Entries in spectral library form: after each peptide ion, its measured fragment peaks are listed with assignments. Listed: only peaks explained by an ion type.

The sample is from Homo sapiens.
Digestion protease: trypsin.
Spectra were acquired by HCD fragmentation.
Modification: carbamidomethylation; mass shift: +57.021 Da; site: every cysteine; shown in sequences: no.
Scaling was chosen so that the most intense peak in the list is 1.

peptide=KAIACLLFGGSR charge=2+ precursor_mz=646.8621
101.108, 0.131 = a1
120.081, 0.615 = Imm-F
133.043, 0.202 = Imm-C(cam)
183.112, 0.220 = b2-NH3
185.128, 0.217 = int. AI
200.139, 0.286 = b2
295.213, 0.170 = b3-H2O
313.224, 0.335 = b3
376.194, 0.233 = y4
384.261, 0.165 = b4
523.265, 0.366 = y5
544.294, 0.158 = b5
636.347, 0.386 = y6
638.349, 0.194 = precursor-NH3^2
749.435, 0.324 = y7
909.460, 0.491 = y8
980.497, 1.000 = y9
1093.582, 0.617 = y10
1164.617, 0.623 = y11
Est. probability: 99%